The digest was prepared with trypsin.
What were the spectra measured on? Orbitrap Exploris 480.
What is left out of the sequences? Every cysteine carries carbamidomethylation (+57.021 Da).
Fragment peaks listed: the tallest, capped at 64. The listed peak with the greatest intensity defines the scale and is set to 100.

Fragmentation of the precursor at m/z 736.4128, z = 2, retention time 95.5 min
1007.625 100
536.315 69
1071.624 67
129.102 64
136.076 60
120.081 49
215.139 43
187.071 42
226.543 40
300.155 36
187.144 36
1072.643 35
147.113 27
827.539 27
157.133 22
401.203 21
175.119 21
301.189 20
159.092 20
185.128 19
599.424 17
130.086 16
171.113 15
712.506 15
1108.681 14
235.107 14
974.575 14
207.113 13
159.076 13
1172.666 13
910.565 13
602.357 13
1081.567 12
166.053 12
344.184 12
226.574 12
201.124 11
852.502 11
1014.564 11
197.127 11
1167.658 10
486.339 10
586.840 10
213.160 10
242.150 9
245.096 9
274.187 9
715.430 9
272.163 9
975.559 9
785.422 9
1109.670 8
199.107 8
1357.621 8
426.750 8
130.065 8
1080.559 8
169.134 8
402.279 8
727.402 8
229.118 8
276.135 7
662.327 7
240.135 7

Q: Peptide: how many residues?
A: It has 13 residues.

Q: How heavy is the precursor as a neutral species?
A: Using (m/z − 1.00728) × 2, the mass is 1470.811 Da.

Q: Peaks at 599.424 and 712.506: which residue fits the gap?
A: For a gap of 113.082, the match is leucine or isoleucine (L/I), with residue mass 113.084.

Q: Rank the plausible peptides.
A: DALTPM[+15.9949]DIILVVR (almost certain, 99%)

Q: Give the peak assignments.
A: 159.076 is a2; 175.119 is y1; 187.071 is b2; 272.163 is a3; 274.187 is y2; 300.155 is b3; 401.203 is b4; 486.339 is y4; 536.315 is y9^2+; 586.840 is y10^2+; 599.424 is y5; 712.506 is y6; 727.402 is p-18^2+; 827.539 is y7; 974.575 is y8; 1007.625 is y9-64; 1071.624 is y9; 1081.567 is b10-18; 1172.666 is y10

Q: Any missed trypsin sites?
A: No, none.